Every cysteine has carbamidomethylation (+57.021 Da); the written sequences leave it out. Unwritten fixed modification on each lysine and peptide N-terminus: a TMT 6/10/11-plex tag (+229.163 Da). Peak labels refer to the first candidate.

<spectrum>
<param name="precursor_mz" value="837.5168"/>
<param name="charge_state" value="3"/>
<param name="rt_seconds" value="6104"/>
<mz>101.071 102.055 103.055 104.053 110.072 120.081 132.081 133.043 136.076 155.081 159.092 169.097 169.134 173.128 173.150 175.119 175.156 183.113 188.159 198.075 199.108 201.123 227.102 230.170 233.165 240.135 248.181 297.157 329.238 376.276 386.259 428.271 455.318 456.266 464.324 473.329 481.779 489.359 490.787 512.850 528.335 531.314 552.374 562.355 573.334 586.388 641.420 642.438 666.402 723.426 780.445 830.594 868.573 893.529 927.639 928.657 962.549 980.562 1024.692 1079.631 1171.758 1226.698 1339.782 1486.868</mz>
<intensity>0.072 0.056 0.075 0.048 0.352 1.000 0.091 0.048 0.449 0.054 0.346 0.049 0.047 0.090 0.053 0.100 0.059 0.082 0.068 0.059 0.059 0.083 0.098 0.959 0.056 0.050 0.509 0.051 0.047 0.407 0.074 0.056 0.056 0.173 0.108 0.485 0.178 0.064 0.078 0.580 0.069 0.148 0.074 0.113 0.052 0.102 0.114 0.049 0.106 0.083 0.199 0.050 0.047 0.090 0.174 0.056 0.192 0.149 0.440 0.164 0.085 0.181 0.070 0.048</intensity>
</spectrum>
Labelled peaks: immonium E at 102.055, immonium F at 120.081, internal LS-CO at 173.128, internal LS-H2O at 183.113, internal EP-CO at 199.108, internal LS at 201.123, internal EP at 227.102, whole tag at 230.170, y1 at 376.276, a2 at 428.271, y2-H2O at 455.318, b2 at 456.266, y4 2+ at 464.324, y2 at 473.329, y5 2+ at 512.850, internal PPK at 552.374, y6 2+ at 586.388, b4 at 666.402, b5 at 723.426, b6 at 780.445, y3 at 830.594, b7 at 893.529, y4 at 927.639, b8-H2O at 962.549, b8 at 980.562, y5 at 1024.692, b9 at 1079.631, y6 at 1171.758, b10 at 1226.698, b11 at 1339.782
Call: PEPLGGLSVFIFPPKPK [almost certain, 99%]
PTMs: only the fixed ones
Chemical formula: C114[13C]12H199N22[15N]3O27
Calculated mass: 2509.5281 Da
Explained intensity: 63%
Observed mass: 2509.529 Da
Termini: one end was not made by the enzyme
Residues whose order the peaks leave open: P1-E2, P3-L4

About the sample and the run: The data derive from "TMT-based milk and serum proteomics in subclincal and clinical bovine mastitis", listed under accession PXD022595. The material is from Bos taurus. Recorded for this sample: material: serum. Proteolytic enzyme: trypsin. Analysis was carried out on Q Exactive.